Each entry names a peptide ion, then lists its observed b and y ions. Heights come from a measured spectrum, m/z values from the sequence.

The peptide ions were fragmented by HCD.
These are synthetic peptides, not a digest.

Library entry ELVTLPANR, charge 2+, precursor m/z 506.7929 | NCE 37
  175.119  100 "y1"
  229.130  120 "y4++"
  243.134  310 "b2"
  289.162  20 "y2"
  342.202  20 "b3"
  360.199  40 "y3"
  457.252  1000 "y4"
  570.336  230 "y5"
  671.383  720 "y6"
  770.452  370 "y7"

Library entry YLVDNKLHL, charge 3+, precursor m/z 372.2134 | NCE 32
  132.102  390 "y1"
  269.161  1000 "y2"
  277.155  180 "b2"
  312.695  170 "y5++"
  370.208  160 "y6++"
  382.245  320 "y3"
  419.743  120 "y7++"
  510.340  150 "y4"
  624.383  220 "y5"
  739.410  470 "y6"
  838.478  130 "y7"

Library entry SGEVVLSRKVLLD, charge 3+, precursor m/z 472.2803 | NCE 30
  134.045  90 "y1"
  145.061  640 "b2"
  247.129  190 "y2"
  274.103  430 "b3"
  360.213  60 "y3"
  373.172  130 "b4"
  415.758  90 "y7++"
  472.240  90 "b5"
  521.835  830 "y9++"
  571.369  1000 "y10++"
  635.890  590 "y11++"
  664.401  880 "y12++"
  830.509  170 "y7"
  943.594  250 "y8"
  1042.662  140 "y9"

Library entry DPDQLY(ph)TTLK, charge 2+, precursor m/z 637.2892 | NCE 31
  147.113  310 "y1"
  213.087  460 "b2"
  260.197  140 "y2"
  328.114  410 "b3"
  361.245  130 "y3"
  456.173  340 "b4"
  462.292  230 "y4"
  473.736  20 "y7++"
  531.249  20 "y8++"
  569.257  130 "b5"
  579.776  630 "y9++"
  705.322  1000 "y5"
  812.286  50 "b6"
  818.406  890 "y6"
  946.465  140 "y7"
  1061.491  560 "y8"